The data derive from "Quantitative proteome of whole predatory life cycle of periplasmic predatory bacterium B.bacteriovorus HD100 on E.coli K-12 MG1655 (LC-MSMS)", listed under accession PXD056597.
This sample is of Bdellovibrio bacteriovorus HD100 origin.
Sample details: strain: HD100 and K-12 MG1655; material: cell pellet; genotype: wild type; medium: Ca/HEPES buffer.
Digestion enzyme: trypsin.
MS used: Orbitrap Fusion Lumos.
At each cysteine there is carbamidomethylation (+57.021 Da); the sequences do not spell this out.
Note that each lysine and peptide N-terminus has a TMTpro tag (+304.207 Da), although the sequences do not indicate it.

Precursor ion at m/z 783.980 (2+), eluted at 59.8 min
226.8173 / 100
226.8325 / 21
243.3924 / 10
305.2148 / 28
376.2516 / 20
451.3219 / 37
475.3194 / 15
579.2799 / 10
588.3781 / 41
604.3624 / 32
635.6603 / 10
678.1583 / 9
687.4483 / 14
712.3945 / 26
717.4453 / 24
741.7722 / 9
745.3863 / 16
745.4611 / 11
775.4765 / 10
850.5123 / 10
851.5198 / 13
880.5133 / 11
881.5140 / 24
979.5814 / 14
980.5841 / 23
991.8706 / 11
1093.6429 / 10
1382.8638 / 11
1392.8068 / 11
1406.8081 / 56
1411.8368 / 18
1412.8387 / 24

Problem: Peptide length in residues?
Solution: 8 residues in total.

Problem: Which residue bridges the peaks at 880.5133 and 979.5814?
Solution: The step is 99.0681; valine (V) has residue mass 99.0684 and matches it.

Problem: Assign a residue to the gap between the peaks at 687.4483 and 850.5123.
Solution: Gap: 163.0640 | Match: tyrosine (Y) | Residue mass: 163.0633

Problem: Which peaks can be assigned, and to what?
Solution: 451.32 is y1 +K; 588.38 is y2 +H; 687.45 is y3 +V; 850.51 is y4 +Y; 376.25 is b1 +A; 475.32 is b2 +V; 604.36 is b3 +E; 717.45 is b4 +L; 880.51 is b5 +Y; 979.58 is b6 +V; 775.48 is precursor-NH3 2+; 305.21 is intact tag

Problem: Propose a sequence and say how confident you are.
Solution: AVELYVHK
Probability correct: 99%

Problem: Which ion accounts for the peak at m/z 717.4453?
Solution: The ion at m/z 717.4453 is b4, corresponding to the first 4 residues (AVEL), charge 1+.

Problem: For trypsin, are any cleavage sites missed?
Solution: No.